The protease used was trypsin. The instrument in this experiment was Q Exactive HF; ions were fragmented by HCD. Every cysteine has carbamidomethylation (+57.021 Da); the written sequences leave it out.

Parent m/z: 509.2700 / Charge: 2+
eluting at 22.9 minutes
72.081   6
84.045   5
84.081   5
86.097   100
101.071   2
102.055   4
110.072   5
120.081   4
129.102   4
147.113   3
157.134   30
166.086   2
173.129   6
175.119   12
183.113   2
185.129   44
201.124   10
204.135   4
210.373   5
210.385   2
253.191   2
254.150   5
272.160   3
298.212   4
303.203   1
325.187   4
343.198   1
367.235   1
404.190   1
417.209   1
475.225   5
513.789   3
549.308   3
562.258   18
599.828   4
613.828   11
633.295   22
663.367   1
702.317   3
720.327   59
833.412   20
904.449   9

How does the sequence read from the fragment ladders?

With a charge of 2+, the precursor at m/z 509.2700 amounts to 1016.525 Da as a neutral molecule.

The y ions, taken from the C-terminus, build up from water plus a proton (19.018):
y1 175.119: +156.101 = R
y3 404.190: +229.071 = maybe D + N; order not shown
y4 475.225: +71.035 = A
y5 562.258: +87.033 = S
y6 633.295: +71.037 = A
y7 720.327: +87.032 = S
y8 833.412: +113.085 = L/I
y9 904.449: +71.037 = A
How far from the last y ion to MH+? 113.08 = L/I

Reading from the N-terminal end, the b series starts at a proton (1.007):
b2 185.129: +184.122 = maybe A + L/I; order not shown
b3 298.212: +113.083 = L/I

What the steps support is LALSASA<gap 229.071>R; they leave the rest open. Leu and Ile weigh the same, so both are written L.

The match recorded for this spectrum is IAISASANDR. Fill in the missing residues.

The gap of 229.071 is ND, calculated 229.070.
Whole peptide: calculated 1016.525 Da, measured 1016.525.

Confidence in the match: 0.99
Peak labels: imm L/I (86.097), a2 (157.134), internal IS-28 (173.129), y1 (175.119), internal IS-18 (183.113), b2 (185.129), internal IS (201.124), internal AIS-18 (254.150), internal AIS (272.160), b3 (298.212), internal AISA (343.198), b4-18 (367.235), y3 (404.190), y8(2+) (417.209), y4 (475.225), y5 (562.258), y6 (633.295), y7-18 (702.317), y7 (720.327), y8 (833.412), y9 (904.449)